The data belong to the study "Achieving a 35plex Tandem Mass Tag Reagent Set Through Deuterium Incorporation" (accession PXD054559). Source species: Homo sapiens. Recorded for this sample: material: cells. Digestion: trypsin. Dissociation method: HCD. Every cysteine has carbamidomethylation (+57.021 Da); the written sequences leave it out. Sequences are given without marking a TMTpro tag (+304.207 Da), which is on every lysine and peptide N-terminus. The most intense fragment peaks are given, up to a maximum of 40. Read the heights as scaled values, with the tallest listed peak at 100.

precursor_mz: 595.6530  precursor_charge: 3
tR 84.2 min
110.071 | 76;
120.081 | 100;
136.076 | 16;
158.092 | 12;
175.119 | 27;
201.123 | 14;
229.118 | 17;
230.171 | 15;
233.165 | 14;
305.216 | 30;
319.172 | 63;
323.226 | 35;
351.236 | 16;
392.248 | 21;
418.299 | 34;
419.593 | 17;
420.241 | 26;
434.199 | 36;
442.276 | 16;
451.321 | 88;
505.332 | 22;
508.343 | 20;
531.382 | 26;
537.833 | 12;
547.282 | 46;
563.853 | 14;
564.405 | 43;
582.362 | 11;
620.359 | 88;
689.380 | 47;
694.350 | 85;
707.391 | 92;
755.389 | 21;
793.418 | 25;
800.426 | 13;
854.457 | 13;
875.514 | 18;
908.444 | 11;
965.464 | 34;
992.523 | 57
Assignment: SLDSLGDVFLDSGR
Posterior probability: 0.99
Modifications: only the fixed ones | Mass error: +5.3 ppm | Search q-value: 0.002 | Specificity: one end was not made by the enzyme
Peaks accounted for: 120.081 [immonium F], 158.092 [y1-17], 175.119 [y1], 201.123 [internal SL], 229.118 [internal LD], 305.216 [intact tag], 319.172 [y3], 392.248 [b1], 434.199 [y4], 505.332 [b2], 547.282 [y5], 620.359 [b3], 689.380 [b4-18], 694.350 [y6], 707.391 [b4], 793.418 [y7], 908.444 [y8], 965.464 [y9], 992.523 [b7]